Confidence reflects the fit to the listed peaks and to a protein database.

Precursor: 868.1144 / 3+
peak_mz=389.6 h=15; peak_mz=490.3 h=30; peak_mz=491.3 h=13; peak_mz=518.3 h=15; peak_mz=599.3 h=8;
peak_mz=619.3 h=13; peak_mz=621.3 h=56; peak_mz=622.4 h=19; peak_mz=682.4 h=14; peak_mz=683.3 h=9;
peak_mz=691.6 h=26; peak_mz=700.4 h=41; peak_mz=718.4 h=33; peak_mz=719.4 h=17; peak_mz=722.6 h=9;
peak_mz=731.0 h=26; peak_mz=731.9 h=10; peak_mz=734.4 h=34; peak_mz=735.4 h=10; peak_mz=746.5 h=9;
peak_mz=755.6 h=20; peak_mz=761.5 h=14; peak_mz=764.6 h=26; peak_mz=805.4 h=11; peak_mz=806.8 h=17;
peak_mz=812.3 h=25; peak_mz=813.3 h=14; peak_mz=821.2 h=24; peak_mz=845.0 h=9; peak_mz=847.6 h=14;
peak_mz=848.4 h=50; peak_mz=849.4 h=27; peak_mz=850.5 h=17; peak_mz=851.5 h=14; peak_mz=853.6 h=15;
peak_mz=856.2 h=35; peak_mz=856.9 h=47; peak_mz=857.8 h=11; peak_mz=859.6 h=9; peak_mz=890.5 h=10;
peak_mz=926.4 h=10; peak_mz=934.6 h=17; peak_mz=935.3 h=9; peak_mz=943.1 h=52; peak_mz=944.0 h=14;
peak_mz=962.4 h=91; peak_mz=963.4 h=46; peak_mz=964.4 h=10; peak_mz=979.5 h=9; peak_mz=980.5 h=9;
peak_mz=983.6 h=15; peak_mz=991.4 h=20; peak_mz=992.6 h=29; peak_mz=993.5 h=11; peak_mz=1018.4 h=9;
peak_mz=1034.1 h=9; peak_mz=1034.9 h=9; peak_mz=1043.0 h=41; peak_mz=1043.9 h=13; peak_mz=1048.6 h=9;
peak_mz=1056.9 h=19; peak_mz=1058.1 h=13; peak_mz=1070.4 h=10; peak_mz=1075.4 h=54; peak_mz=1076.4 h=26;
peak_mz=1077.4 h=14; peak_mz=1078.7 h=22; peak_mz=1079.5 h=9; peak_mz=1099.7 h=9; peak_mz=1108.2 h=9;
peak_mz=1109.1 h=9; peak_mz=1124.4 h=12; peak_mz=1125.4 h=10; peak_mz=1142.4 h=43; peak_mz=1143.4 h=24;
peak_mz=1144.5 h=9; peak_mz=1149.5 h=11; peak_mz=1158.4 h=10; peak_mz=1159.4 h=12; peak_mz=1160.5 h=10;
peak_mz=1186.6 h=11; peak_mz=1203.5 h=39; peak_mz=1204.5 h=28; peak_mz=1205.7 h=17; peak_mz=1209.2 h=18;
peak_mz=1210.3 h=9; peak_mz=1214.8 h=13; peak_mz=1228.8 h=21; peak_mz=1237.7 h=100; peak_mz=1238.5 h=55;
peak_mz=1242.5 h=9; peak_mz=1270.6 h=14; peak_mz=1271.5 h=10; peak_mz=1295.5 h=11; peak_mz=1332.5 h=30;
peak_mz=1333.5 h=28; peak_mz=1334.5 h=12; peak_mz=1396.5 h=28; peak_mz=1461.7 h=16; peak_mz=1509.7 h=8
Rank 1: KGGGFATVSSSYKEQLNNLMTTLR
Match probability: 99%
Alternatives: none found
Modifications: none; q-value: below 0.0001; Protein match: Myosin heavy chain (BEMITA_LOCUS1370, A0A9P0A120); Location: 642-665; Neutral mass: 2601.321 Da
What each peak is: 621.3 = y5; 734.4 = y6; 848.4 = y7; 962.4 = y8; 1075.4 = y9; 1203.5 = y10; 1332.5 = y11; 731.0 = y12++; 856.2 = y14++; 943.1 = y16++; 992.6 = y17++; 1043.0 = y18++; 1078.7 = y19++; 1209.2 = y22++; 1237.7 = y23++; 518.3 = b6; 619.3 = b7; 718.4 = b8; 805.4 = b9; 979.5 = b11; 1142.4 = b12; 1270.6 = b13; 700.4 = b14++; 764.6 = b15++; 821.2 = b16++; 991.4 = b19++; 1056.9 = b20++; 1214.8 = b23++; 1186.6 = y10-NH3; 490.3 = y4 or b11++; 622.4 = y5 13C; 719.4 = b8 13C; 735.4 = y6 13C; 849.4 = y7 13C; 963.4 = y8 13C; 1076.4 = y9 13C; 1143.4 = b12 13C; 1204.5 = y10 13C; 1271.5 = b13 13C; 1333.5 = y11 13C

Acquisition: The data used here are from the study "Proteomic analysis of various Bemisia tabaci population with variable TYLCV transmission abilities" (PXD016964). The specimen is from Bemisia tabaci. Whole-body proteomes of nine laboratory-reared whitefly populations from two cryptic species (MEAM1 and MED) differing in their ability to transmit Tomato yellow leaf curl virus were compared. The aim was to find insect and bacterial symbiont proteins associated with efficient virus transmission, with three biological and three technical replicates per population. Conditions of this sample: material: whole adult insects; medium: cotton seedlings. Digestion: trypsin. Run on LTQ Orbitrap Velos. Fragment tolerance: 0.5 m/z.